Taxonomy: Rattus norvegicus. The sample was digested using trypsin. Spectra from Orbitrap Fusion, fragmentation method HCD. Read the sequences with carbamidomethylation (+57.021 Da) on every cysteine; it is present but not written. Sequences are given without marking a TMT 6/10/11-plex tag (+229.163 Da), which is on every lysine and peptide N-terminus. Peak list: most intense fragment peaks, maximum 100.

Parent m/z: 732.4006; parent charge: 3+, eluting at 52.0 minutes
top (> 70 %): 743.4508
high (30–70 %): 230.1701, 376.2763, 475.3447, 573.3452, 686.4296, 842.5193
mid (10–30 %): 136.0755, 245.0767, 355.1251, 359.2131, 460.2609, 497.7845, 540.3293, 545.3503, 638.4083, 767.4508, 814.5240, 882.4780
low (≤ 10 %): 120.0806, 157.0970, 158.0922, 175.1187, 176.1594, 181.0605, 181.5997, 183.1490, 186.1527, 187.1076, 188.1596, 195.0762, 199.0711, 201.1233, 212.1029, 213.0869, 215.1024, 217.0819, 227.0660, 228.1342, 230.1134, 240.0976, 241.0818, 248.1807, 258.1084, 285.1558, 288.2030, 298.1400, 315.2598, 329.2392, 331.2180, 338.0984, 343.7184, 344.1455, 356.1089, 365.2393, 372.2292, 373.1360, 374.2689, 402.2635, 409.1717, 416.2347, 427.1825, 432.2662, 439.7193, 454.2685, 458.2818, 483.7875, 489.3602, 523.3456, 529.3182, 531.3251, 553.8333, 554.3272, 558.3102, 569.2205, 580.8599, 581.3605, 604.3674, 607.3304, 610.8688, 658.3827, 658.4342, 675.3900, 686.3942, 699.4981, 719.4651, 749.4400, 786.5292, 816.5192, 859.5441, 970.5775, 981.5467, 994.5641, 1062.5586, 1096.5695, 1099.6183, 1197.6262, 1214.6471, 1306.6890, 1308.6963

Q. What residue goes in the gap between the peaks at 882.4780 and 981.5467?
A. The gap is 99.0687, which matches valine (V), residue mass 99.0684.

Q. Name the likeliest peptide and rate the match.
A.
- ETLLGVQEDVDEYVK (99%)

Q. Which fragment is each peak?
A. 376.2763 y1; 475.3447 y2; 638.4083 y3; 767.4508 y4; 882.4780 y5; 981.5467 y6; 1096.5695 y7; 359.2131 b1; 460.2609 b2; 573.3452 b3; 686.4296 b4; 743.4508 b5; 842.5193 b6; 970.5775 b7; 1099.6183 b8; 1214.6471 b9; 749.4400 y4-H2O; 1197.6262 b9-NH3; 331.2180 a1; 432.2662 a2; 545.3503 a3; 658.4342 a4; 814.5240 a6; 157.0970 int GV; 187.1076 int DV-CO; 215.1024 int DV; 217.0819 int ED-CO; 227.0660 int ED-H2O; 228.1342 int VQ; 230.1134 int QE-CO; 240.0976 int QE-H2O; 245.0767 int ED; 258.1084 int QE; 285.1558 int GVQ; 344.1455 int EDV; 355.1251 int QED-H2O; 373.1360 int QED; 136.0755 Imm-Y; 230.1701 cleaved tag